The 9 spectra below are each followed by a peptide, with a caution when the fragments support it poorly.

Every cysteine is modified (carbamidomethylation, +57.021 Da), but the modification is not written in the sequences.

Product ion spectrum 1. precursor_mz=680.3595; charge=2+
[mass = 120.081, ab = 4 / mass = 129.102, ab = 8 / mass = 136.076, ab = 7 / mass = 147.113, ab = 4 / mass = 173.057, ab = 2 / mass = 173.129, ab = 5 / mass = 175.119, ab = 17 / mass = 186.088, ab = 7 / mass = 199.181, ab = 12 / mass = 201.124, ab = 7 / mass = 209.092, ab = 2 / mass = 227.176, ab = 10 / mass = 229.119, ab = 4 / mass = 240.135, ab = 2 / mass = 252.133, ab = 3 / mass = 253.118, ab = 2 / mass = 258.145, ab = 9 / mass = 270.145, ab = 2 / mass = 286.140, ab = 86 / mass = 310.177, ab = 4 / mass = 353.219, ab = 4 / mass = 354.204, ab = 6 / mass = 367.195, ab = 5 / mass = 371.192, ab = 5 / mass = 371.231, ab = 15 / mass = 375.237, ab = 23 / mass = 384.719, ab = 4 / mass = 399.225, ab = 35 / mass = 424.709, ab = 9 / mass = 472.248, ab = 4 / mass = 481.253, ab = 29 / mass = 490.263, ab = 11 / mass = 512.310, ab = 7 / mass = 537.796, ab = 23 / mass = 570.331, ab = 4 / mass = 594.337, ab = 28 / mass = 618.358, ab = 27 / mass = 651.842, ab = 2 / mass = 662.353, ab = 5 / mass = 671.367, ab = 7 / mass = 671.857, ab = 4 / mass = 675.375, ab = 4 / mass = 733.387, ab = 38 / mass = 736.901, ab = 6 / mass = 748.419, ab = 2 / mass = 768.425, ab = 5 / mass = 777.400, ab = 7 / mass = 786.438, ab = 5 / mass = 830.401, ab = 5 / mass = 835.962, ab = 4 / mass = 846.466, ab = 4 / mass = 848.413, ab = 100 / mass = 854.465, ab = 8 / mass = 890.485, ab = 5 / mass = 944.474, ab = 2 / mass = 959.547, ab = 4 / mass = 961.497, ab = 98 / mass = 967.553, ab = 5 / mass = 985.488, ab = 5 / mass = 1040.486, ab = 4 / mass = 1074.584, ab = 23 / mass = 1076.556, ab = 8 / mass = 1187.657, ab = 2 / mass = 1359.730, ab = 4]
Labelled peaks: y1 +R at 175.119; y3 +TV at 375.237; y4 +D at 490.263; y5 +K at 618.358; y6 +D at 733.387; y6^2+ at 367.195; y7 +D at 848.413; y7^2+ at 424.709; y8 +I at 961.497; y8^2+ at 481.253; y9 +L at 1074.584; y9^2+ at 537.796; y10 +L at 1187.657; y10^2+ at 594.337; b2 +GD at 173.057; b3 +L at 286.140; b4 +L at 399.225; b5 +I at 512.310; b9 at 985.488; y4-H2O at 472.248; y7-H2O at 830.401; y8-NH3 at 944.474; a3 at 258.145; a4 at 371.231; internal TV-CO at 173.129; internal LL-CO at 199.181; internal TV at 201.124; internal LL at 227.176; internal DL at 229.119
Proposed sequence: GDLLIDDKDTVR - 99%
Bonds covered: 9 of 11
Observed mass: 1358.704 Da

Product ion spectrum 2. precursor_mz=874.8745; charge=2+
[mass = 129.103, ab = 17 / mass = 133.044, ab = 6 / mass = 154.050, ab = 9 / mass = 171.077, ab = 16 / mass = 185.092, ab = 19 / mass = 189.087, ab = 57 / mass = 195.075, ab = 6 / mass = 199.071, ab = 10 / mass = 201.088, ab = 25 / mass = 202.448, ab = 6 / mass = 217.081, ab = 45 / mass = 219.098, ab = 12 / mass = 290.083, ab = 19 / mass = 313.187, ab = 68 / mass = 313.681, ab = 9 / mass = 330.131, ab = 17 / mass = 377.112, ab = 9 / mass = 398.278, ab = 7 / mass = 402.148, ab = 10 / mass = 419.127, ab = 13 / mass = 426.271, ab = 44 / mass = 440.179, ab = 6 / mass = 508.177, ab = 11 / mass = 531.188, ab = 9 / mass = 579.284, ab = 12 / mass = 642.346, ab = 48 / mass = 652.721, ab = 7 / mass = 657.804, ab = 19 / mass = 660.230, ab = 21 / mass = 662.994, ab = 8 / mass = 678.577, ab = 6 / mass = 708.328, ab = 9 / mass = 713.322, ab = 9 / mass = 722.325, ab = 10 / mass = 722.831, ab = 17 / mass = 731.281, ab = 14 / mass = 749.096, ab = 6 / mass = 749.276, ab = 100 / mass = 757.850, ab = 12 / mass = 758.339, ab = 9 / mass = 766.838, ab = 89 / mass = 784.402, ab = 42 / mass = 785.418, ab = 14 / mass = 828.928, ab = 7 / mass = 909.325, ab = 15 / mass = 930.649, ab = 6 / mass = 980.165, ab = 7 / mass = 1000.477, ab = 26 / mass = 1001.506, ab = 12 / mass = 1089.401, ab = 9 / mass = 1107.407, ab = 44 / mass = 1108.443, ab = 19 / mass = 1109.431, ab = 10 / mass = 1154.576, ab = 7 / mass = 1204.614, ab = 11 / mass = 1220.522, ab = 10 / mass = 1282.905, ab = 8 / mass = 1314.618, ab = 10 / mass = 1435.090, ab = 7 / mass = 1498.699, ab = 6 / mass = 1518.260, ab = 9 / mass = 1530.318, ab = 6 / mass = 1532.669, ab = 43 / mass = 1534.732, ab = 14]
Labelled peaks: y2 +EA at 219.098; y7 at 749.276; y10 +PTC at 1107.407; y14 at 1532.669; y14^2+ at 766.838; b2 +SE at 217.081; b6 at 642.346; b9 +PTC at 1000.477; y2-H2O at 201.088; y3-H2O at 330.131; y10-H2O at 1089.401; b2-H2O at 199.071; a2 at 189.087; internal PS at 185.092; internal PSK at 313.187; internal SCE at 377.112; internal PSKL at 426.271; internal PGSCE at 531.188; internal PGSCEE at 660.230; C(cam) immonium at 133.044
Proposed sequence: SEPSKLPTCPGSCEEA - 90%
Bonds covered: 4 of 15
Observed mass: 1747.734 Da

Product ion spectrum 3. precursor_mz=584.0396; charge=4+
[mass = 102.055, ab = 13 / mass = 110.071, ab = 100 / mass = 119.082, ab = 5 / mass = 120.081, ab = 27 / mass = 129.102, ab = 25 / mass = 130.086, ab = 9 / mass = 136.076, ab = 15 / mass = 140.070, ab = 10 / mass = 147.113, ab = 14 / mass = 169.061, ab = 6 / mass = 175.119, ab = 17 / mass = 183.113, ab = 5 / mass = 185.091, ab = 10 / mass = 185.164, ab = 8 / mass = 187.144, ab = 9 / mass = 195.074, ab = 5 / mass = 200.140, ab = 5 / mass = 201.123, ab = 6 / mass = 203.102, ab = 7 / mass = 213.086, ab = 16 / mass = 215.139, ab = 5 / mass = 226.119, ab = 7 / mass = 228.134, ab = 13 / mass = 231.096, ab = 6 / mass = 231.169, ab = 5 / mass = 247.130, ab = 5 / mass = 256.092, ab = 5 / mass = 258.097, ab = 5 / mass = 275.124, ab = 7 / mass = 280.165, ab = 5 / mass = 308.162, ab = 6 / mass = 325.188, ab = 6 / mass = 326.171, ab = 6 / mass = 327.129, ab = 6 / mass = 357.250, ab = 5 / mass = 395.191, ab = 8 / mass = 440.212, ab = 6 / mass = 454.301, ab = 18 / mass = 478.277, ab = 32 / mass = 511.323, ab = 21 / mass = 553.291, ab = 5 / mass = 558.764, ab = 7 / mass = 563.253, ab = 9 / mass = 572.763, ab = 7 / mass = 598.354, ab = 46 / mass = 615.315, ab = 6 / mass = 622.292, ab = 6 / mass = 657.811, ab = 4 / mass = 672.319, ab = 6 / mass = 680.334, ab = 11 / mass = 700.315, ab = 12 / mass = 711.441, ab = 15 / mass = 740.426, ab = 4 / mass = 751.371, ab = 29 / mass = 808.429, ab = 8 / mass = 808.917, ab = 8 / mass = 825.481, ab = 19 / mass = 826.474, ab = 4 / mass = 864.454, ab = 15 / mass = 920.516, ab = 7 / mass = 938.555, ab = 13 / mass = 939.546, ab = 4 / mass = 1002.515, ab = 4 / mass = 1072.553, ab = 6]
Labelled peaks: y1 +R at 175.119; y4 +FGV at 478.277; y6 +SD at 680.334; y7 +A at 751.371; y8 +L at 864.454; y10 +AH at 1072.553; b2-H2O at 169.061; b3-H2O at 256.092; b4-H2O at 327.129; b6-H2O at 563.253; b7-H2O at 700.315; b11-H2O^2+ at 572.763; b12-H2O^2+ at 622.292; b13-H2O^2+ at 657.811; a1 at 102.055; internal PS at 185.091; internal HH-CO at 247.130; internal HH at 275.124; internal PPSYVA at 615.315; H immonium at 110.071; F immonium at 120.081; Y immonium at 136.076
Proposed sequence: EGSAVHHPPSYVAHLASDFGVR - 90%
Bonds covered: 6 of 21
Observed mass: 2332.129 Da

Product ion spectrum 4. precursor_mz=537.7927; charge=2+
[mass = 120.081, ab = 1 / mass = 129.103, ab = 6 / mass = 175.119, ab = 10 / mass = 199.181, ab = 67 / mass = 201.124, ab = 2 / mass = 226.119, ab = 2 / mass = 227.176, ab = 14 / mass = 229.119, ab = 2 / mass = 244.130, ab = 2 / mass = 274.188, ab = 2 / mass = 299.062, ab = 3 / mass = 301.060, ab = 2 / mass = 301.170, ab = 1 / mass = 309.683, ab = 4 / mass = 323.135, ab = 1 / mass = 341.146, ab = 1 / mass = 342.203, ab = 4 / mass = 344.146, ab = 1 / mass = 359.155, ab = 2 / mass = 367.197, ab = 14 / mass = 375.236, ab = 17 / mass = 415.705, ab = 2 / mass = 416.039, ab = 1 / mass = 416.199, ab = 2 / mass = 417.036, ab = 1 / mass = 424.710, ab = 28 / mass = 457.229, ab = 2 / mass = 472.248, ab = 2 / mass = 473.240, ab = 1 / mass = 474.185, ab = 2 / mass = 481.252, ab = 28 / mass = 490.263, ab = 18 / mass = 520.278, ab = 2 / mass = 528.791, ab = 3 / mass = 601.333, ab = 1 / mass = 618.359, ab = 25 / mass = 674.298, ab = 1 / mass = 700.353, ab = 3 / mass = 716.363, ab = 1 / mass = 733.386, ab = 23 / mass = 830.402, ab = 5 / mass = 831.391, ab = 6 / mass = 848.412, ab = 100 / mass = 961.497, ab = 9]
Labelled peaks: y1 +R at 175.119; y2 +V at 274.188; y3 +T at 375.236; y4 +D at 490.263; y5 +K at 618.359; y5^2+ at 309.683; y6 +D at 733.386; y6^2+ at 367.197; y7 +D at 848.412; y7^2+ at 424.710; y8 +I at 961.497; y8^2+ at 481.252; b2 +LI at 227.176; b3 +D at 342.203; b4 +D at 457.229; b6 +KD at 700.353; y4-H2O at 472.248; y4-NH3 at 473.240; y5-NH3 at 601.333; y5-NH3^2+ at 301.170; y6-NH3 at 716.363; y7-H2O at 830.402; y7-NH3 at 831.391; y7-H2O^2+ at 415.705; y7-NH3^2+ at 416.199; a2 at 199.181; precursor-H2O^2+ at 528.791; internal TV at 201.124; internal ID at 229.119; internal DK at 244.130; internal IDD at 344.146; internal DDK at 359.155; internal DDKD at 474.185
Proposed sequence: LIDDKDTVR - 99%
Bonds covered: 8 of 8
Observed mass: 1073.571 Da

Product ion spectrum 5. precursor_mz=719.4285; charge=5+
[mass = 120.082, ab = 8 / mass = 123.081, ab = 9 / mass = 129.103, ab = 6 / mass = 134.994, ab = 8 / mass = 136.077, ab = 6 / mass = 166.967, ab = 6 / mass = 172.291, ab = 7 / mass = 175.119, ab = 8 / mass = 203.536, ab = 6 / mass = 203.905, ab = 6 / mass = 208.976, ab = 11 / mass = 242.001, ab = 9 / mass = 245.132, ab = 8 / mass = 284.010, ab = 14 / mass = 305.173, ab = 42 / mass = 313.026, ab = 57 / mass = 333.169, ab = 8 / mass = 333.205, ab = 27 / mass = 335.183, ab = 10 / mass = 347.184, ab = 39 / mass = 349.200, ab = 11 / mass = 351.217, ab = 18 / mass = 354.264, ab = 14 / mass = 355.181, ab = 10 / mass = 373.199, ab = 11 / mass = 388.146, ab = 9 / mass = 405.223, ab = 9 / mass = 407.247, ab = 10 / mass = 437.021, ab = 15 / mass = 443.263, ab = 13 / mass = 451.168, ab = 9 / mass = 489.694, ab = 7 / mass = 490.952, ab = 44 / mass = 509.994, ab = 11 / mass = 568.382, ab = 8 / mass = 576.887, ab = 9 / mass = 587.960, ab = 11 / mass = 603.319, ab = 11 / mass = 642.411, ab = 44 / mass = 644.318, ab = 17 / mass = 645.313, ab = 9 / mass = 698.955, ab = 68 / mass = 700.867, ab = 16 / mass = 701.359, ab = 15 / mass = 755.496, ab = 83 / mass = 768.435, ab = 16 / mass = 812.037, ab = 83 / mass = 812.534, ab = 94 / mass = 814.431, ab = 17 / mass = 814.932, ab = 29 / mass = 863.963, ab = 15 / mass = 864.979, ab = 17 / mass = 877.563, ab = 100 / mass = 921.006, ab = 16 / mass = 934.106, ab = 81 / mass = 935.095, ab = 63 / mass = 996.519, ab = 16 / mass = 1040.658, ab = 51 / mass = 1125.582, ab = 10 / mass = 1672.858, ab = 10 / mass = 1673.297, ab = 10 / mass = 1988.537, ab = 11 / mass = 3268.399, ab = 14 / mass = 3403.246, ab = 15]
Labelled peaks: y1 +R at 175.119; y9^2+ at 576.887; y10^2+ +M at 642.411; y11^2+ +I at 698.955; y12^2+ +L at 755.496; y13^2+ +I at 812.037; y14^2+ +M at 877.563; y15^2+ +I at 934.106; y18^2+ +GGV at 1040.658; b9 at 996.519; b12^2+ +YAG at 644.318; b13^2+ +L at 700.867; b16^2+ +LGG at 814.431; b17^2+ +V at 863.963; y9-NH3^2+ at 568.382; internal IM at 245.132; internal PWA at 355.181; Y immonium at 136.077; y13^2+ M+1 at 812.534; b16^2+ M+1 at 814.932
Proposed sequence: PSETKPWAVYAGLLGGVIMILIMVVILQLRRR - 90%
Bonds covered: 13 of 31
Observed mass: 3592.106 Da

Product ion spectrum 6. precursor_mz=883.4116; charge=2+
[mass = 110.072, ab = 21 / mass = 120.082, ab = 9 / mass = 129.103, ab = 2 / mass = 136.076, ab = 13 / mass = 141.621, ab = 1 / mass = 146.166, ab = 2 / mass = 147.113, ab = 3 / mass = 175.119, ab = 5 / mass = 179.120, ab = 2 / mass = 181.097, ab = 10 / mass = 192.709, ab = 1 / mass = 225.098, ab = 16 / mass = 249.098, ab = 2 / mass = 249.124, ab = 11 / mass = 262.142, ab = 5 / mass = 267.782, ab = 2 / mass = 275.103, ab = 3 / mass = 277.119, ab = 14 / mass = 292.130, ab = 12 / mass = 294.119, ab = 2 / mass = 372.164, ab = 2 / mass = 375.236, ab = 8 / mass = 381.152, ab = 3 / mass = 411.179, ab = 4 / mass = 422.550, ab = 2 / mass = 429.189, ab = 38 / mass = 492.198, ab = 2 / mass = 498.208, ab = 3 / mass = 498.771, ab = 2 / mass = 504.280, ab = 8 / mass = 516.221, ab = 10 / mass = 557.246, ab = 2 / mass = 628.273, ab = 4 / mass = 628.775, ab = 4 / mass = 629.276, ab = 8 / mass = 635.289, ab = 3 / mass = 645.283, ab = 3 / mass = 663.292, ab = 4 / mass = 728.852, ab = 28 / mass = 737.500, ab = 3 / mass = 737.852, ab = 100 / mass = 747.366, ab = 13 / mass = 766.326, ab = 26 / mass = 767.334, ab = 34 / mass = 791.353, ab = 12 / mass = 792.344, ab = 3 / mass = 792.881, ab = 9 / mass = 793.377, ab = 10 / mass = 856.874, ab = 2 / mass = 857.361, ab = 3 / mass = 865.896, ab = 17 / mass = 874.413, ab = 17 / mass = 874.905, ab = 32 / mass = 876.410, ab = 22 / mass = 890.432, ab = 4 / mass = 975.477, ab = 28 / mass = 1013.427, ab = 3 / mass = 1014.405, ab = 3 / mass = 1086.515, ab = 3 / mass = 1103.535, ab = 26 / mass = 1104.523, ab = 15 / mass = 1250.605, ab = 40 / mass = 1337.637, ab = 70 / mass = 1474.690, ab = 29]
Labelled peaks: y1 +R at 175.119; y3 +LS at 375.236; y4 +E at 504.280; y6 +NQ[Deamidated] at 747.366; y7 +E at 876.410; y8 +V at 975.477; y9 +Q at 1103.535; y10 +F at 1250.605; y11 +S at 1337.637; y12 +H at 1474.690; y12^2+ at 737.852; b2 +YQ at 292.130; b3 +H at 429.189; b4 +S at 516.221; b5 +F at 663.292; b6 +Q at 791.353; y9-NH3 at 1086.515; y12-H2O^2+ at 728.852; y13-H2O^2+ at 792.881; b2-NH3 at 275.103; b3-H2O at 411.179; b4-H2O at 498.208; b5-H2O at 645.283; precursor-H2O^2+ at 874.413; precursor-NH3^2+ at 874.905; internal HS at 225.098; H immonium at 110.072; F immonium at 120.082; Y immonium at 136.076; y13-H2O^2+ M+1 at 793.377
Proposed sequence: YQHSFQVENQ[Deamidated]ELSR - 70%; alternatively YQHSFQVEN[Deamidated]QELSR - 25%
Observed mass: 1764.809 Da

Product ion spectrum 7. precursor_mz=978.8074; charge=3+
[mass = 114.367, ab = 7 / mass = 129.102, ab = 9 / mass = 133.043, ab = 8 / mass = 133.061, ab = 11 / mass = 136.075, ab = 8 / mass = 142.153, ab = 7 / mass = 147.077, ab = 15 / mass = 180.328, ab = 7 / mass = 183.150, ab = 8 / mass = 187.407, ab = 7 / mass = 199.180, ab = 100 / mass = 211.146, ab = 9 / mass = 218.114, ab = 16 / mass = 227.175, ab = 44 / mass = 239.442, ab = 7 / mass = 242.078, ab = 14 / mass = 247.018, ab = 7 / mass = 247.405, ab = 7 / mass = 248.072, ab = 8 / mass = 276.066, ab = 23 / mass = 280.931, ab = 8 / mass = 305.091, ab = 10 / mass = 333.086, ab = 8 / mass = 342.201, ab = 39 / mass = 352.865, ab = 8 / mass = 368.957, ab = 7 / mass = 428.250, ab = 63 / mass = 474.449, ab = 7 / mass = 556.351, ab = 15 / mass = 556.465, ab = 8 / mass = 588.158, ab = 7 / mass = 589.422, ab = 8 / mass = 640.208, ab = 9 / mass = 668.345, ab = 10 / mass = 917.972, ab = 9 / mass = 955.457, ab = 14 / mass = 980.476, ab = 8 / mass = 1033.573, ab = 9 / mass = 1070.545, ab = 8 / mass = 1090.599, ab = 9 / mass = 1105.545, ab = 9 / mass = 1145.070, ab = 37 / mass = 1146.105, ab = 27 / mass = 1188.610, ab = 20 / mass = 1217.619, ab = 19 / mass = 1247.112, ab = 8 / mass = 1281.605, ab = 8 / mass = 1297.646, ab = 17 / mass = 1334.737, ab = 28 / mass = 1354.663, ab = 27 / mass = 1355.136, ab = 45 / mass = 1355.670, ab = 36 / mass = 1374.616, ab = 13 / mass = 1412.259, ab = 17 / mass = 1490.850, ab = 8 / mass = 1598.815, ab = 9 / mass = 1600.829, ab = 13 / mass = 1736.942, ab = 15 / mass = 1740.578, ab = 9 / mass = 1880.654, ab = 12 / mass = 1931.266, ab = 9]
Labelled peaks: y1 +Q at 147.077; y2 +A at 218.114; y4 +PI at 428.250; y5 +K at 556.351; y13 at 1598.815; y15^2+ +VH at 917.972; y19^2+ at 1145.070; b2 +IL at 227.175; b3 +D at 342.201; a2 at 199.180; internal CGS at 305.091; internal DCG at 333.086; C(cam) immonium at 133.043; Y immonium at 136.075
Proposed sequence: ILDCGSPDIEVHTYPFGWYQKPIAQ - 90%
Bonds covered: 9 of 24
Observed mass: 2933.400 Da

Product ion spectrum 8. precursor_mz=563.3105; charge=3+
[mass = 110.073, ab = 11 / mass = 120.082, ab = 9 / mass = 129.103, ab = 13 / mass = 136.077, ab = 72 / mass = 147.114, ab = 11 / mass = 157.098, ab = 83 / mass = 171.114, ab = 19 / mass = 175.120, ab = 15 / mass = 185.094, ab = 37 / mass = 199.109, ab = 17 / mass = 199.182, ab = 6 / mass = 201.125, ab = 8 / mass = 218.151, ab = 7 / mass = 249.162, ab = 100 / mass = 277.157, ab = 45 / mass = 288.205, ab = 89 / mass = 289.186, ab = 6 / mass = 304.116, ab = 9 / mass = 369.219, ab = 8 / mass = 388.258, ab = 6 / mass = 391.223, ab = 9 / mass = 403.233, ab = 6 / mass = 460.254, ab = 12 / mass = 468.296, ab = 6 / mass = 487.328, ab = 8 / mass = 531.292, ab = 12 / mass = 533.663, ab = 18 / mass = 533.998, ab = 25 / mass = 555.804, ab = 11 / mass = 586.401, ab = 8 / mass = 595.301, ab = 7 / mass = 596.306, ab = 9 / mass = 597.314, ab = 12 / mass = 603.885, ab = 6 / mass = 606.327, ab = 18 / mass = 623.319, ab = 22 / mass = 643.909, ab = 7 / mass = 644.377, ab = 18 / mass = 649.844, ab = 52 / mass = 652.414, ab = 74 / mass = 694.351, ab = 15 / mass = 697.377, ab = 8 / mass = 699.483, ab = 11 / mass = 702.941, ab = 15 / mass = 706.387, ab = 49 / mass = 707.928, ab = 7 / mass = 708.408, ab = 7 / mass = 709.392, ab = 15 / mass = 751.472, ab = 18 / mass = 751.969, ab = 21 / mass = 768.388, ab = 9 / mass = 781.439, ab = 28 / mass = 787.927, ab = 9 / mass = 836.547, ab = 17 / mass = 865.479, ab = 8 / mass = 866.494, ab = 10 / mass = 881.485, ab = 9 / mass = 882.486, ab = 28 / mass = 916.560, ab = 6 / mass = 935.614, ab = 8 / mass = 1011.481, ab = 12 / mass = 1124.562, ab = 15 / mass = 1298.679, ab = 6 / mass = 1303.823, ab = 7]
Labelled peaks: y1 +R at 175.120; y2 +L at 288.205; y3 +D at 403.233; y4 +Q at 531.292; y5 +L at 644.377; y6 +H at 781.439; y6^2+ at 391.223; y7 +T at 882.486; y9^2+ +DL at 555.804; y10^2+ +T at 606.327; y11 +S at 1298.679; y11^2+ at 649.844; y12^2+ +I at 706.387; b2 +LY at 277.157; y12-H2O^2+ at 697.377; a2 at 249.162; internal IS at 201.125; internal STD at 304.116; H immonium at 110.073; Y immonium at 136.077
Proposed sequence: LYISTDLTHLQDLR - 99%
Bonds covered: 11 of 13
Observed mass: 1686.910 Da
Likely interfering peptide: SPPTPTGLVHLVVVAAK, 3+, precursor 562.67. Ions: y1 at 147.114; b2 at 185.094; y2 at 218.151; y4 at 388.258; y5 at 487.328; y6 at 586.401; y7 at 699.483; y8 at 836.547; y9 at 935.614; y13 at 1303.823

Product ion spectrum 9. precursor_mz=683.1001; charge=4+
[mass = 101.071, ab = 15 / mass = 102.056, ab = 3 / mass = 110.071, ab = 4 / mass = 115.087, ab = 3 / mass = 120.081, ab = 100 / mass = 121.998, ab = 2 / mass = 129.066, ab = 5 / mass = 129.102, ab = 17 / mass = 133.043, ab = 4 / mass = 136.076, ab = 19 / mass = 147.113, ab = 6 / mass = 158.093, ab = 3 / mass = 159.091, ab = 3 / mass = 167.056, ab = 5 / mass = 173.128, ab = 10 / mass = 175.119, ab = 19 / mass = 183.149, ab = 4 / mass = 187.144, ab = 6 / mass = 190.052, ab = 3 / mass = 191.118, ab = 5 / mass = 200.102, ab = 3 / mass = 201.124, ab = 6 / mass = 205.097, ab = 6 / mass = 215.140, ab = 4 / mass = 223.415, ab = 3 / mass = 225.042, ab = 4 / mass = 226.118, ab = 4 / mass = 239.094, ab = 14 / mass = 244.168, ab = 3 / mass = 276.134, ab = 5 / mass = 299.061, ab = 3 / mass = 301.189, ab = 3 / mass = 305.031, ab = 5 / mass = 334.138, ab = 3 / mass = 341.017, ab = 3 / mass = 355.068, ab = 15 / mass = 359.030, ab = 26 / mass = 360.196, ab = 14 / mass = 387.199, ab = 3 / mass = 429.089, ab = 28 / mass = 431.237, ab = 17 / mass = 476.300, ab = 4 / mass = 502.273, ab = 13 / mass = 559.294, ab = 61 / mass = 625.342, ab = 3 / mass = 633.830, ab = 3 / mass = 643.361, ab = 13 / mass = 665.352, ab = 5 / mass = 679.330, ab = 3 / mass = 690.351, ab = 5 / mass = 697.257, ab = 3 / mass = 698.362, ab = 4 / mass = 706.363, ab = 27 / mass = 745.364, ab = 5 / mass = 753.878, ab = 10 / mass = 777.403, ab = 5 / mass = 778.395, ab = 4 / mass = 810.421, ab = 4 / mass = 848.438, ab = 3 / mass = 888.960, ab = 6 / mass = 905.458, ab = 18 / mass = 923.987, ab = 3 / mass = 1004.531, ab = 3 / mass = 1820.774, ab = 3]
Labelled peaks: y1 +R at 175.119; y3 +GQ at 360.196; y4 +A at 431.237; y5 +A at 502.273; y6 +G at 559.294; y7 +F at 706.363; y8 +A at 777.403; y9 +A at 848.438; y10 +G at 905.458; y11 +V at 1004.531; y1-NH3 at 158.093; a2 at 129.102; internal GA at 129.066; internal TL-CO at 187.144; internal GAA at 200.102; internal FG at 205.097; internal TL at 215.140; internal AFG at 276.134; Q immonium at 101.071; E immonium at 102.056; F immonium at 120.081
Proposed sequence: GVVMPDANKENTLNQLVGAAFGAAGQR with an M+1 precursor - 50%; alternatively GVVMPDANKENTLN[Deamidated]QLVGAAFGAAGQR - 10%; alternatively GVVMPDANKEN[Deamidated]TLNQLVGAAFGAAGQR - 10%; alternatively GVVMPDAN[Deamidated]KENTLNQLVGAAFGAAGQR - 10%
Observed mass: 2728.371 Da (M+1 peak)

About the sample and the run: This one is from Homo sapiens. Dissociation method: HCD.